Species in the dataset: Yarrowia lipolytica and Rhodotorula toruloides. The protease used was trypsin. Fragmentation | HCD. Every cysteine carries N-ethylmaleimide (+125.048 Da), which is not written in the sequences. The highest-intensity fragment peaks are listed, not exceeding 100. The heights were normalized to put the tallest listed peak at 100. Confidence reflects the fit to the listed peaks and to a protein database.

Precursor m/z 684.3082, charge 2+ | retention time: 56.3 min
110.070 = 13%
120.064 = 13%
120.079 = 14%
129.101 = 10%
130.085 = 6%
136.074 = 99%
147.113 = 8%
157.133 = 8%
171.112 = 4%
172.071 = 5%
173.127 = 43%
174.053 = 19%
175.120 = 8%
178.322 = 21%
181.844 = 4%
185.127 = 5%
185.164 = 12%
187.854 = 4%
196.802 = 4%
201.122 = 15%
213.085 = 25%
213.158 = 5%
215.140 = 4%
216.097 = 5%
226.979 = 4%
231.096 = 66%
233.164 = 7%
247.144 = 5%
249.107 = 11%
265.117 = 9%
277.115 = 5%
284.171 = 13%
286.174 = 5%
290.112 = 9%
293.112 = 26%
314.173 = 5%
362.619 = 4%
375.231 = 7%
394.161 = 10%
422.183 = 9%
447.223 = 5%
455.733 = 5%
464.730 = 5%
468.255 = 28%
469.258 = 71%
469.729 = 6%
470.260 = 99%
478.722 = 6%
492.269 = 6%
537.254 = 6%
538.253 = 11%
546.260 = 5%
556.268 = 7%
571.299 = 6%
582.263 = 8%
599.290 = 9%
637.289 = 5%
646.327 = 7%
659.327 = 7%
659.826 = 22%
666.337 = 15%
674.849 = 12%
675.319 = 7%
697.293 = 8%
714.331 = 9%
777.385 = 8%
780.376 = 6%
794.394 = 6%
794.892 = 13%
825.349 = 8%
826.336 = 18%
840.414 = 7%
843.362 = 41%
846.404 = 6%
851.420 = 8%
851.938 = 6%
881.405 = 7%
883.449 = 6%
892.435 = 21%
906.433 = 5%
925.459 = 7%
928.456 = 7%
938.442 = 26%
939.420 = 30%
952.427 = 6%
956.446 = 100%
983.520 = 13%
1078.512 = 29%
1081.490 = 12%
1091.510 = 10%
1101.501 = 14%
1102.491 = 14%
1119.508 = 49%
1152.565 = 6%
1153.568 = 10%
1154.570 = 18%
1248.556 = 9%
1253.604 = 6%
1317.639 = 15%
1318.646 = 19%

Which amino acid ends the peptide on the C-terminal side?
Threonine [T].

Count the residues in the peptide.
Residue count: 11.

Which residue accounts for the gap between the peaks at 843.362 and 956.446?
The observed gap, 113.084, agrees with the residue mass of leucine or isoleucine (L/I), 113.084.

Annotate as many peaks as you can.
956.446 [b8]; 136.074 [imm. Y]; 231.096 [y2-H2O]; 1119.508 [b9]; 843.362 [b7]; 939.420 [b8-NH3]; 938.442 [b8-H2O]; 826.336 [b7-NH3]; 1102.491 [b9-NH3]; 1101.501 [b9-H2O]; 120.079 [imm. F]; 110.070 [imm. H]; 120.064 [y1]; 249.107 [y2]; 394.161 [y3-H2O]; 1091.510 [a9]; 1248.556 [b10]; 422.183 [b7^2]; 599.290 [b5]; 825.349 [b7-H2O]; 697.293 [b6-NH3]; 582.263 [b5-NH3]; 478.722 [b8^2]; 571.299 [a5]; 216.097 [b2]

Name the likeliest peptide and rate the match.
QSFHVDELYET
How sure: 99%
Other contenders: n/a